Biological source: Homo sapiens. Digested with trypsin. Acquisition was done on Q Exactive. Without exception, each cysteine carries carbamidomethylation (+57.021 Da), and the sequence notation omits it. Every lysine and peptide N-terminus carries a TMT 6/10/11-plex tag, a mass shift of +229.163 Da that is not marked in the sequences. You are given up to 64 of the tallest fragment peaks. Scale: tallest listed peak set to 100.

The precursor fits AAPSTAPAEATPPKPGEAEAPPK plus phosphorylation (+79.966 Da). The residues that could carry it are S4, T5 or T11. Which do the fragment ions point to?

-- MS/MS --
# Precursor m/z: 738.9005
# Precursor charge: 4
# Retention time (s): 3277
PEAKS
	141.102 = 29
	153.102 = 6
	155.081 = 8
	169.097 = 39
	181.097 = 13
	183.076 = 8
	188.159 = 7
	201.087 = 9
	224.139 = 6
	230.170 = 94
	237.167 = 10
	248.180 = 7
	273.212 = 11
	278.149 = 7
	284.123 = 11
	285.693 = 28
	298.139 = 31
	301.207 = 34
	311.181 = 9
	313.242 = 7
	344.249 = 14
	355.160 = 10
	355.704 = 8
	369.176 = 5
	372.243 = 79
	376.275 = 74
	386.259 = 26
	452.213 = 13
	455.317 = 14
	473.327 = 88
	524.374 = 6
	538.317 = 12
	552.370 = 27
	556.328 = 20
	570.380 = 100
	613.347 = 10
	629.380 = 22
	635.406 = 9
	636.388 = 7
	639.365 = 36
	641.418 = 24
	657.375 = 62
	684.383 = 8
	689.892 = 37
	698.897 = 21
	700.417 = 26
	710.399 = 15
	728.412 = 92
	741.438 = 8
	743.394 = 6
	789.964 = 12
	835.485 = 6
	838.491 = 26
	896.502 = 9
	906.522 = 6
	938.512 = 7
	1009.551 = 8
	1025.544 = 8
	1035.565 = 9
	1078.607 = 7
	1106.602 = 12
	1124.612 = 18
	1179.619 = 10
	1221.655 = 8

The modification resides on T11; written in full, AAPSTAPAEAT(+79.97)PPKPGEAEAPPK. The ion evidence from b_5 at 657.375, b_6 at 728.412 and b_8 at 896.502 matches a modified T11 and not a modification on T5. The ion evidence from b_4 at 556.328, b_5 at 657.375 and b_6 at 728.412 matches a modified T11 and not a modification on S4.

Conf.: very strong
Matched peaks: 376.275 = y_1, 473.327 = y_2, 237.167 = y_2^2, 570.380 = y_3, 285.693 = y_3^2, 641.418 = y_4, 1124.612 = y_9, 741.438 = y_10^2, 789.964 = y_11^2, 838.491 = y_12^2, 301.207 = b_1, 372.243 = b_2, 556.328 = b_4, 657.375 = b_5, 728.412 = b_6, 896.502 = b_8, 1025.544 = b_9, 455.317 = y_2-H2O, 552.370 = y_3-H2O, 1009.551 = y_8-H2O, 1106.602 = y_9-H2O, 538.317 = b_4-H2O, 639.365 = b_5-H2O, 710.399 = b_6-H2O, 1179.619 = b_11-H3PO4, 273.212 = a_1, 344.249 = a_2, 629.380 = a_5, 700.417 = a_6, 141.102 = int. AP-CO, 155.081 = int. PG, 169.097 = int. AP, 183.076 = int. AE-H2O, 201.087 = int. AE, 284.123 = int. PGE, 298.139 = int. PAE, 355.160 = int. PGEA, 369.176 = int. APAE, 835.485 = int. PPKPGE, 230.170 = tag ion